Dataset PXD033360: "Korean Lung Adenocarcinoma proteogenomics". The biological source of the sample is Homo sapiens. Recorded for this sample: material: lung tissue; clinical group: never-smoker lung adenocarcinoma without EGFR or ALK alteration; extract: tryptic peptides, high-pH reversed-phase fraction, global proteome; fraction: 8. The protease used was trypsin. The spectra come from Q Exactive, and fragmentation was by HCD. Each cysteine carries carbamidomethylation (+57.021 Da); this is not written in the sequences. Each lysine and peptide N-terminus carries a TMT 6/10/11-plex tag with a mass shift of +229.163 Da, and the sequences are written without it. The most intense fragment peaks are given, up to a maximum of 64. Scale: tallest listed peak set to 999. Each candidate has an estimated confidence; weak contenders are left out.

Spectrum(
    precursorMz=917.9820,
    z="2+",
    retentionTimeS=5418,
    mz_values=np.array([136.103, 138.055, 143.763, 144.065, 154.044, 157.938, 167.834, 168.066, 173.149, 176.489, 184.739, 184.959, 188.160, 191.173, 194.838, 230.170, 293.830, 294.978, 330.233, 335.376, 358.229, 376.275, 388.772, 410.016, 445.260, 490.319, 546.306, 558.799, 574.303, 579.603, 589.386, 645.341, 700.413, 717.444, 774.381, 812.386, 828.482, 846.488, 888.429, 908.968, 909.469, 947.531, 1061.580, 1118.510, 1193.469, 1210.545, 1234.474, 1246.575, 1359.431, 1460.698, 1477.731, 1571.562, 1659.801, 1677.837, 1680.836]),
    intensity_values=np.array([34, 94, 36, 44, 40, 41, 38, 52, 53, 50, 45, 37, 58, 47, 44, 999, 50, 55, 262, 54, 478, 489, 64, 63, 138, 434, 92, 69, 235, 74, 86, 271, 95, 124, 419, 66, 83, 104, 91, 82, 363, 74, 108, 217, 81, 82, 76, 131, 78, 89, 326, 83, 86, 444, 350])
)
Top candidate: QSEAENTEQVNK
Conf.: 0.99
Monoisotopic mass: 1833.9474 Da
Error: +1.1 ppm
Cleavages seen: 11 of 11
Order not fixed by the main ion series: none
Interpreted peaks:
230.170  tag ion
376.275  y1
358.229  b1
490.319  y2
774.381  b5
909.469  parent-NH3^2
1477.731  y11
645.341  b4
330.233  a1
574.303  b3
1118.510  b8
445.260  b2
1246.575  b9
717.444  y4
1061.580  y7
846.488  y5
700.413  y4-NH3
546.306  a3
888.429  b6
1460.698  y11-NH3
589.386  y3
828.482  y5-H2O
908.968  parent-H2O^2
947.531  y6